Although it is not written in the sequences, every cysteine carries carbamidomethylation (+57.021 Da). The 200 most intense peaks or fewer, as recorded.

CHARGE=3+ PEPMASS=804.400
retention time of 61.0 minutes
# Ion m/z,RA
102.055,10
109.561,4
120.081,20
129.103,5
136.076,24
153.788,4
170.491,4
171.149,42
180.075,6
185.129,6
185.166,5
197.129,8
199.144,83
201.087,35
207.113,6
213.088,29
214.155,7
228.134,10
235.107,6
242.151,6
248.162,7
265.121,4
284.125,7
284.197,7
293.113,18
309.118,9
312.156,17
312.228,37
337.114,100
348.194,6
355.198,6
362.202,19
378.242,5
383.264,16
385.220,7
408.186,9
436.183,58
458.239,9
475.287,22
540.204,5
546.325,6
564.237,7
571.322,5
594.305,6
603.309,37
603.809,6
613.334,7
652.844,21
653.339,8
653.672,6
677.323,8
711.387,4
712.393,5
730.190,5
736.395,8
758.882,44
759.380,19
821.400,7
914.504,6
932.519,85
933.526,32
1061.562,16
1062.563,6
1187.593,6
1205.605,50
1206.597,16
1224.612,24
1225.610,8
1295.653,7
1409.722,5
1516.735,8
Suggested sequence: GGAEVQIFAPDVPQMHVIDHTK and a sodium ion in place of a proton (+21.982 Da), position not fixed by the fragments
Certainty: probable
From protein: Glutamine amidotransferase-like class 1 domain-containing protein 3, mitochondrial (GATD3, P0DPI2)
Peak labels:
337.114: b4
436.183: b5
1205.605: y10
758.882: y13 2+
603.309: y10 2+
652.844: y11 2+
120.081: immonium F
759.380: y13 2+ 13C
312.156: int. PDV
408.186: a5
309.118: a4
1516.735: y13
677.323: b7
564.237: b6
385.220: y3
613.334: y5
248.162: y2
284.125: int. APD
603.809: y10 2+ 13C
1187.593: y10-H2O
594.305: y10-H2O 2+
348.194: y6-NH3 2+
712.393: y6
129.103: y1-H2O

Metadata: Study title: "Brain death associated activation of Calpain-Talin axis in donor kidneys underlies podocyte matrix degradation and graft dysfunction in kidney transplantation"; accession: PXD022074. The sample is from Homo sapiens. Experimental condition: run type: fraction series; material: kidney cortex biopsy, pooled; fraction: gel slice 19. Digest: trypsin. The instrument used was Q Exactive HF.